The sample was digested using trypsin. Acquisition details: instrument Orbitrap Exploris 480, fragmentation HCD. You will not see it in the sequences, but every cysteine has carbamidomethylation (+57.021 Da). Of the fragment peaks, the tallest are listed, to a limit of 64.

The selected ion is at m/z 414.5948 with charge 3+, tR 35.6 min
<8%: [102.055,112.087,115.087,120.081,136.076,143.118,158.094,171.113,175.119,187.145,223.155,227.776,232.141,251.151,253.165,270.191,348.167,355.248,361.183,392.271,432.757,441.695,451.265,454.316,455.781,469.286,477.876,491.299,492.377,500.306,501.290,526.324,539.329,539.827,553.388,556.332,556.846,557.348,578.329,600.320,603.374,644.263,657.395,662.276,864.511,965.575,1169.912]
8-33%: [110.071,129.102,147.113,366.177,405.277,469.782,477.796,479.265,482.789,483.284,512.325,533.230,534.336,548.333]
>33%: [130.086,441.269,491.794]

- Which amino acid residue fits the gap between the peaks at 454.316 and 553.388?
  The two peaks differ by 99.072; this matches valine (V), residue mass 99.068.

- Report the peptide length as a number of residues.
  Number of residues: 11.

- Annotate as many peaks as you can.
  - y1 +K, 147.113
- b2 +LR, 270.191
- b4 +LA, 454.316
- b5 +V, 553.388
- b6++ +R, 355.248
- b8++ +GD, 441.269
- b9++ +T, 491.794
- b10++ +I, 548.333
- y1-H2O, 129.102
- y1-NH3, 130.086
- y9-H2O++, 477.796
- y10-NH3++, 556.332
- b2-NH3, 253.165
- b8-NH3, 864.511
- b8-NH3++, 432.757
- b9-H2O++, 482.789
- b9-NH3++, 483.284
- b10-H2O++, 539.329
- b10-NH3++, 539.827
- internal AV-CO, 143.118
- internal AV, 171.113
- Imm-R-NH3, 112.087

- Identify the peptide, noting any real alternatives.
  LRLAVRGDTIK
Estimated confidence: confident
Alternatives: n/a

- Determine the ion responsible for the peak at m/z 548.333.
  Peak m/z 548.333 -> b10++: the first 10 residues (LRLAVRGDTI), charge 2+.

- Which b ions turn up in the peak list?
  b2, b4, b5, b6, b8, b9 and b10.

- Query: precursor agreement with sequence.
  Calculated m/z: 414.5945; error: +0.8 ppm.

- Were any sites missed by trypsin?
  Yes; the enzyme missed 2, after R2 and R6.